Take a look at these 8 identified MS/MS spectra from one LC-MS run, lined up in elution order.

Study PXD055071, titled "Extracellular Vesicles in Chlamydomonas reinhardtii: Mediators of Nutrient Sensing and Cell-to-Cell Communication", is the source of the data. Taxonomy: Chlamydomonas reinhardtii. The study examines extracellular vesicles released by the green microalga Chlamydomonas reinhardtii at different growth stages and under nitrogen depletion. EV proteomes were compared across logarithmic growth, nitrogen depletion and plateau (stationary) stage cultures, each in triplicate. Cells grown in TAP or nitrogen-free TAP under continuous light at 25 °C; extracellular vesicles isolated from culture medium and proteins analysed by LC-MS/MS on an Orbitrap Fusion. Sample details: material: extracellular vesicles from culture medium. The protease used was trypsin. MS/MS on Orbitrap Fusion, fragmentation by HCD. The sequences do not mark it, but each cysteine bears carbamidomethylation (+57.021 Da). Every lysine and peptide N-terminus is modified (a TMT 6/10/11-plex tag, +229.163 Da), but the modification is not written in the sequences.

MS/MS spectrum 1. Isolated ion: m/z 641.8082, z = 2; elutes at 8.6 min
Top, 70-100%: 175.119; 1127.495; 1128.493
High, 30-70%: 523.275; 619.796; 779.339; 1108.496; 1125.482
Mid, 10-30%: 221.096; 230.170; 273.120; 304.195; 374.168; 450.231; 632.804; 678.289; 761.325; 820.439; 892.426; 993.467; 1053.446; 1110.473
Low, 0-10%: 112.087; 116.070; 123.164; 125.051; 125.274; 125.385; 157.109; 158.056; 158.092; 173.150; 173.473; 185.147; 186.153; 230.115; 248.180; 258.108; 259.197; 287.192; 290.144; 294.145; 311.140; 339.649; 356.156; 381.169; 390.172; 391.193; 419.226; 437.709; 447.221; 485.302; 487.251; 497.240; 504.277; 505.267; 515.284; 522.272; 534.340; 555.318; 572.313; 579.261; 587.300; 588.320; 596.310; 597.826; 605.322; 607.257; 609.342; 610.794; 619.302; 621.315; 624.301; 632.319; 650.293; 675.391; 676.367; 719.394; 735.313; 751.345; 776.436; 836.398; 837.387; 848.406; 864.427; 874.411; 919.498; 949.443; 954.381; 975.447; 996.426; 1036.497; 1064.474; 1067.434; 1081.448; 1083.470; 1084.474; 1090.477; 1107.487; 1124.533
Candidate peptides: {"GCCATLTDR": "99%"}
Peak assignments:
ion	m/z
y1 +R	175.119
y2 +D	290.144
y3 +T	391.193
y4 +L	504.277
y5 +T	605.322
y6 +A	676.367
y7 +C	836.398
y8 +C	996.426
b1 +G	287.192
b2 +C	447.221
b3 +C	607.257
b4 +A	678.289
b5 +T	779.339
b6 +L	892.426
b7 +T	993.467
b8 +D	1108.496
y1-H2O	157.109
y1-NH3	158.092
y2-NH3	273.120
y3-NH3	374.168
y4-NH3	487.251
b5-H2O	761.325
b6-H2O	874.411
b7-H2O	975.447
b8-H2O	1090.477
a1	259.197
a2	419.226
a3	579.261
a4	650.293
a5	751.345
a6	864.427
parent-H2O^2	632.804
R-NH3 immonium	112.087
intact tag	230.170

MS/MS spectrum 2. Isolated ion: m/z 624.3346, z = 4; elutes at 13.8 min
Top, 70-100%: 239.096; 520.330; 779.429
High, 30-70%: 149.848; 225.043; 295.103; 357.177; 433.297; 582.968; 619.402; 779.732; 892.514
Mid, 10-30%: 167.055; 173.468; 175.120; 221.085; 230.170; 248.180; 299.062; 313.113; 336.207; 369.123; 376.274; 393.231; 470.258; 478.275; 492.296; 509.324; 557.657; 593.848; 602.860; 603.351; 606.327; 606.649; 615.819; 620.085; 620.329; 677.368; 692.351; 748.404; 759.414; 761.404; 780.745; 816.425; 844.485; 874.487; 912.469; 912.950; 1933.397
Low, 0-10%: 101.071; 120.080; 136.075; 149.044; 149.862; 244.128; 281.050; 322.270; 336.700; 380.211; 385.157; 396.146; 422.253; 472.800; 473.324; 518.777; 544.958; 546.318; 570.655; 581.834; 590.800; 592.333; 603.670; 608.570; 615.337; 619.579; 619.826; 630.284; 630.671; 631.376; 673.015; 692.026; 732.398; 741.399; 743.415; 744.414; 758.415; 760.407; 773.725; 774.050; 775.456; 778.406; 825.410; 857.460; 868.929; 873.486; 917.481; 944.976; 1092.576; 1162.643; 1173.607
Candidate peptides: {"LRGDSSGEKNEDAAQGFVR": "98%"}
Peak assignments:
ion	m/z
y1 +R	175.120
y4 +GFV	478.275
y5 +Q	606.327
y6 +A	677.368
y7 +A	748.404
y11^2	732.398
y13^2 +GE	825.410
y14^2 +S	868.929
y15^2 +S	912.469
b4^2	336.207
b12^3	582.968
b13^3 +A	606.649
b14^2 +A	944.976
b15^3 +Q	673.015
b16^3 +G	692.026
y13-H2O^2	816.425
b5-NH3	741.399
b10-NH3^2	743.415
parent-H2O^4	619.826
parent-NH3^4	620.085
Q immonium	101.071
F immonium	120.080
intact tag	230.170

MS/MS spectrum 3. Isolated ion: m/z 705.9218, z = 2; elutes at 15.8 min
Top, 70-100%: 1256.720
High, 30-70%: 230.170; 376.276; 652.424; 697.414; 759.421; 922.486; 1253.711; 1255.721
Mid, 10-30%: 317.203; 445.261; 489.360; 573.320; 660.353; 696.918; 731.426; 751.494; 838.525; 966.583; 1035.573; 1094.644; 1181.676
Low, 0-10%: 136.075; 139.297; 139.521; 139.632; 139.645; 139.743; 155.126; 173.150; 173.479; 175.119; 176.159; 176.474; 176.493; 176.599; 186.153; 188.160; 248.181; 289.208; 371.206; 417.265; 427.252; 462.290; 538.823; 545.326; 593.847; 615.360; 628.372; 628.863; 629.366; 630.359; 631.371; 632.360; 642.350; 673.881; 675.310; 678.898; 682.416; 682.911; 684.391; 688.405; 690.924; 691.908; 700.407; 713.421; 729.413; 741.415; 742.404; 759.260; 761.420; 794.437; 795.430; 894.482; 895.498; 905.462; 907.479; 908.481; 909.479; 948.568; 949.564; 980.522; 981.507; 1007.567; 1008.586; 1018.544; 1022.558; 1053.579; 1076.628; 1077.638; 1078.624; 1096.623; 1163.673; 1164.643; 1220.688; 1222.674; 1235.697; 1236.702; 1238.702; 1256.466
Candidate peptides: {"SQQSVYLK": "99%"}
Peak assignments:
ion	m/z
y1 +K	376.276
y2 +L	489.360
y3 +Y	652.424
y4 +V	751.494
y5 +S	838.525
y6 +Q	966.583
y7 +Q	1094.644
b1 +S	317.203
b2 +Q	445.261
b3 +Q	573.320
b4 +S	660.353
b5 +V	759.421
b6 +Y	922.486
b7 +L	1035.573
y6-H2O	948.568
y6-NH3	949.564
y7-H2O	1076.628
y7-H2O^2	538.823
b2-H2O	427.252
b5-H2O	741.415
b6-NH3	905.462
b7-NH3	1018.544
a1	289.208
a2	417.265
a3	545.326
a4	632.360
a5	731.426
parent-H2O^2	696.918
parent-NH3^2	697.414
Y immonium	136.075
intact tag	230.170

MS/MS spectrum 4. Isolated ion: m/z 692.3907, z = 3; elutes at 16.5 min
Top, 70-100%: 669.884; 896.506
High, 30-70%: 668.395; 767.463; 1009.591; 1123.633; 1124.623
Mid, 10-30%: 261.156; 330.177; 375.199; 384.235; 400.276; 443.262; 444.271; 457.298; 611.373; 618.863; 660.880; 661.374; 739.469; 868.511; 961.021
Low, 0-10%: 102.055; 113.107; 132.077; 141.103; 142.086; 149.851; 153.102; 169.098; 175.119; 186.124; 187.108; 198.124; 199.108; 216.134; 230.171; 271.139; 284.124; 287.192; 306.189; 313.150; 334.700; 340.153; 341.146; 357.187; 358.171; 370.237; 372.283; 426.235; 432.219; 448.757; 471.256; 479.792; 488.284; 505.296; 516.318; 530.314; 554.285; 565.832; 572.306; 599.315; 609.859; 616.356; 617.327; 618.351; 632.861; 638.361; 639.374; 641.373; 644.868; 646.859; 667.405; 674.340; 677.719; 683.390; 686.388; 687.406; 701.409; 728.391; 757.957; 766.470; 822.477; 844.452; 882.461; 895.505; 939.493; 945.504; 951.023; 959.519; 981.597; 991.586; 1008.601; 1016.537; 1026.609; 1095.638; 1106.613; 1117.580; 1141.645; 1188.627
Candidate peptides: {"KGQDATATGLLEQER": "90%"}
Peak assignments:
ion	m/z
y1 +R	175.119
y3 +QE	432.219
y5 +LE	674.340
y7 +GL	844.452
y8 +T	945.504
y9 +A	1016.537
y10 +T	1117.580
y11 +A	1188.627
b4^2	444.271
b5^2 +A	479.792
b6^2 +T	530.314
b7^2 +A	565.832
b8^2 +T	616.356
b9^2 +G	644.868
b10^2 +L	701.409
b11^2 +L	757.957
b12^2 +E	822.477
b14^2 +QE	951.023
parent-H2O^3	686.388
E immonium	102.055
intact tag	230.171

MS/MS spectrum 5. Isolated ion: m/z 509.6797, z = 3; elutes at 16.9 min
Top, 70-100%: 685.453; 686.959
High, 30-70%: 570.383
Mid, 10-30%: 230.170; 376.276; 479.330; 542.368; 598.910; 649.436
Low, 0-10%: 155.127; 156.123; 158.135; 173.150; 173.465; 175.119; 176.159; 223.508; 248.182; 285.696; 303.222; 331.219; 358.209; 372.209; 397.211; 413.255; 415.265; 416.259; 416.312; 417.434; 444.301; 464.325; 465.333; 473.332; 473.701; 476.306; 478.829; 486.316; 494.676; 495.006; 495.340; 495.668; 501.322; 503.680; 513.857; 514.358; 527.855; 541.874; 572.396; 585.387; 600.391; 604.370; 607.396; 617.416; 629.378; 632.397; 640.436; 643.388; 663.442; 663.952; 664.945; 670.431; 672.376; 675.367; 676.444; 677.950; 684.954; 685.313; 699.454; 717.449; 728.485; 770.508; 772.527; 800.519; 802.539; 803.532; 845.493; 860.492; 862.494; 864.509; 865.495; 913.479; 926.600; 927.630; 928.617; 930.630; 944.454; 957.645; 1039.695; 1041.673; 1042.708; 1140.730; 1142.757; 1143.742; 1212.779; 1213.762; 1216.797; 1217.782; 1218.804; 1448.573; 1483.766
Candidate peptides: {"TIGVKPPK": "99%"}
Peak assignments:
ion	m/z
y1 +K	376.276
y2 +P	473.332
y3 +P	570.383
y3^2	285.696
y4 +K	927.630
y4^2	464.325
y5^2 +V	513.857
y6^2 +G	542.368
y7^2 +I	598.910
b1 +T	331.219
b2 +I	444.301
b3 +G	501.322
b4 +V	600.391
b5 +K	957.645
b5^2	479.330
b6^2 +P	527.855
a1	303.222
a2	416.312
a4	572.396
parent-H2O^3	503.680
int(GVK)	514.358
intact tag	230.170

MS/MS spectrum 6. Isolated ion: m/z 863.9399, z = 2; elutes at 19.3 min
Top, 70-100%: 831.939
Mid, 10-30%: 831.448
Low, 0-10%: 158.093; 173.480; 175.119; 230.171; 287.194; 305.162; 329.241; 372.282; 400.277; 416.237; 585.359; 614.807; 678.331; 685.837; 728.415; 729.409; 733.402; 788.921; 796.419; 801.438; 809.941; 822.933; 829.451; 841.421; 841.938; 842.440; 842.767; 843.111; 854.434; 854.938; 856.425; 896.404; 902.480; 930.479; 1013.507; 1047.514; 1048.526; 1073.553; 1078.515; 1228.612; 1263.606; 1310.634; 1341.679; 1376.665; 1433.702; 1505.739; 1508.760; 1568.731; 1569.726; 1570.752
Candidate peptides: {"GIGQSEEM(+15.99)NTLFR": "90%"}
Peak assignments:
ion	m/z
y1 +R	175.119
b1 +G	287.194
b2 +I	400.277
b4 +GQ	585.359
b6 +SE	801.438
b7 +E	930.479
y1-NH3	158.093
y2-NH3	305.162
y6-CH4SO	733.402
y11-CH4SO	1263.606
b10-CH4SO	1228.612
a2	372.282
a7	902.480
parent-CH4SO^2	831.939
parent-H2O^2	854.938
intact tag	230.171

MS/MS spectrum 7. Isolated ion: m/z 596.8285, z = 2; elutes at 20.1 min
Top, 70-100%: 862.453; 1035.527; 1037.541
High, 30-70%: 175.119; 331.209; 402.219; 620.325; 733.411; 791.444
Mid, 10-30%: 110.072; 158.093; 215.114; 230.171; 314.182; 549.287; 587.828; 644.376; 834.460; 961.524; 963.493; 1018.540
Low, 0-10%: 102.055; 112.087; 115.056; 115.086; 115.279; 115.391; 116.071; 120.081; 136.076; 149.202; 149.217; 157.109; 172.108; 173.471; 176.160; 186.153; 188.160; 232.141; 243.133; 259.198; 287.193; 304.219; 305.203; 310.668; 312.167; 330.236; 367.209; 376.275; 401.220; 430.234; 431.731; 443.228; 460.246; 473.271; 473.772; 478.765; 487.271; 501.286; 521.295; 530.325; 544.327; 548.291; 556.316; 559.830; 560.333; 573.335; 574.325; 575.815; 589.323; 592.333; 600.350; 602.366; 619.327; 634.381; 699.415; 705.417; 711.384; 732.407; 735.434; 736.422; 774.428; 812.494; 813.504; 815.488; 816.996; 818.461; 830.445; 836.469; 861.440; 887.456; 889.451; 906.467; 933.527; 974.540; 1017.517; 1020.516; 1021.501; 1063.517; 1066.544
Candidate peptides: {"GDFAIEVGR": "99%"}
Peak assignments:
ion	m/z
y1 +R	175.119
y2 +G	232.141
y3 +V	331.209
y4 +E	460.246
y5 +I	573.335
y6 +A	644.376
y7 +F	791.444
y8 +D	906.467
b1 +G	287.193
b2 +D	402.219
b3 +F	549.287
b4 +A	620.325
b5 +I	733.411
b6 +E	862.453
b7 +V	961.524
b8 +G	1018.540
y1-H2O	157.109
y1-NH3	158.093
y2-NH3	215.114
y3-NH3	314.182
y4-NH3	443.228
y5-NH3	556.316
y8-NH3	889.451
a1	259.198
a3	521.295
a4	592.333
a5	705.417
a6	834.460
a7	933.527
parent-H2O^2	587.828
int(IE)	243.133
E immonium	102.055
R-NH3 immonium	112.087
F immonium	120.081
intact tag	230.171

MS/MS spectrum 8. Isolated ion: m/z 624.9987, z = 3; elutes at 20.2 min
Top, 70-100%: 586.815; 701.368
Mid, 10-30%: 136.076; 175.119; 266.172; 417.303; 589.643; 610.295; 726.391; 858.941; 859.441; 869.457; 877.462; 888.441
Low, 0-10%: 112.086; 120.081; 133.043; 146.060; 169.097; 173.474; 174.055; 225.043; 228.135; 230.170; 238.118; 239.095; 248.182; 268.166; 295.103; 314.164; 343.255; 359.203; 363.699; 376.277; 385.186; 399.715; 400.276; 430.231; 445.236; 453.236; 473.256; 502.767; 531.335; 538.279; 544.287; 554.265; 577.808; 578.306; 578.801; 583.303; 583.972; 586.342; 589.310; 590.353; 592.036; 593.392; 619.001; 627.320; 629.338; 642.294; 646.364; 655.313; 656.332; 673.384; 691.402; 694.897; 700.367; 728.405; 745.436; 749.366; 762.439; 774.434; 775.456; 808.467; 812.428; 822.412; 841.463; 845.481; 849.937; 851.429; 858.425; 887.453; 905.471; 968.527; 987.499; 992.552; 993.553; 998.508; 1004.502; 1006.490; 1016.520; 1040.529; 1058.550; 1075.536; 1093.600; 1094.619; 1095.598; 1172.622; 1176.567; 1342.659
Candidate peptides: {"GGELDPAVCVDSLRR": "99%"}
Peak assignments:
ion	m/z
y1 +R	175.119
y4 +SLR	531.335
y4^2	266.172
y5 +D	646.364
y6 +V	745.436
y7 +C	905.471
y7^2	453.236
y8^2 +V	502.767
y10 +PA	1172.622
y10^2	586.815
b3 +GGE	473.256
b4 +L	586.342
b5 +D	701.368
b7 +PA	869.457
b8 +V	968.527
b11 +CVD	1342.659
b14^2 +SLR	849.937
y5-NH3	629.338
y6-NH3	728.405
y7-H2O	887.453
y7-NH3	888.441
y8-NH3	987.499
y9-NH3	1058.550
y10-H2O^2	577.808
y10-NH3^2	578.306
a7	841.463
parent-H2O^3	619.001
int(PA)	169.097
int(PAV)	268.166
int(PAVCVD)	642.294
R-NH3 immonium	112.086
C(cam) immonium	133.043
intact tag	230.170